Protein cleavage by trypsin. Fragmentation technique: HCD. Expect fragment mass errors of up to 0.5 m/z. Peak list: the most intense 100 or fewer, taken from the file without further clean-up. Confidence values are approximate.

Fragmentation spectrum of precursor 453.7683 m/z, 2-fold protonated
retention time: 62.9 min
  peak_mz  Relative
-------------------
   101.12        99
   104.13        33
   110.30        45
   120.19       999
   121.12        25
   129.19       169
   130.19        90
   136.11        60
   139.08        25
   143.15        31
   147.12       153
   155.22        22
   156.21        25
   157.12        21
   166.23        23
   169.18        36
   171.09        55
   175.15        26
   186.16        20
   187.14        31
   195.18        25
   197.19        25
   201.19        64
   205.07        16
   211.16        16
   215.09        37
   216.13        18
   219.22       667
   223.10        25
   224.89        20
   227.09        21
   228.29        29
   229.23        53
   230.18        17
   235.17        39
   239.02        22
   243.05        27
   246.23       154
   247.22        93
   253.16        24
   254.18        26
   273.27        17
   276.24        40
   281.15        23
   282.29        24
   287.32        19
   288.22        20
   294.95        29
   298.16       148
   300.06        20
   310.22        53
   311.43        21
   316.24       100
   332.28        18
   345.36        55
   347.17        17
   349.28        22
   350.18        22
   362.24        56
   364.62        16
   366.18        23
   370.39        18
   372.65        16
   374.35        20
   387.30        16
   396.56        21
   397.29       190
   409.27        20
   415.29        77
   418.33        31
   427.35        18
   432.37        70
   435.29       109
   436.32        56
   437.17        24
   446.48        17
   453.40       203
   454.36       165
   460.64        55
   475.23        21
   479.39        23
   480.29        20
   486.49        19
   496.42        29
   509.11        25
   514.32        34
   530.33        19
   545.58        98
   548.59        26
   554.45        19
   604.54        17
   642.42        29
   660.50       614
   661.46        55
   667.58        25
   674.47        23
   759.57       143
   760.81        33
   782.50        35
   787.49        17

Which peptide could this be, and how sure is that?
FVDLSVVK (prob. 99%)

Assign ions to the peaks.
219.22 = a2; 660.50 = y6; 129.19 = y1-H2O; 246.23 = y2; 147.12 = y1; 759.57 = y7; 545.58 = y5; 247.22 = b2; 415.29 = y4-NH3; 432.37 = y4; 362.24 = b3; 345.36 = y3; 228.29 = y2-H2O; 642.42 = y6-H2O

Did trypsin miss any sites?
No site was missed.

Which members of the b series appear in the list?
b2 and b3.

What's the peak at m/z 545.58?
The peak at m/z 545.58 comes from y5, that is, the last 5 residues (LSVVK), charge 1+.

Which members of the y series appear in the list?
y1, y2, y3, y4, y5, y6 and y7.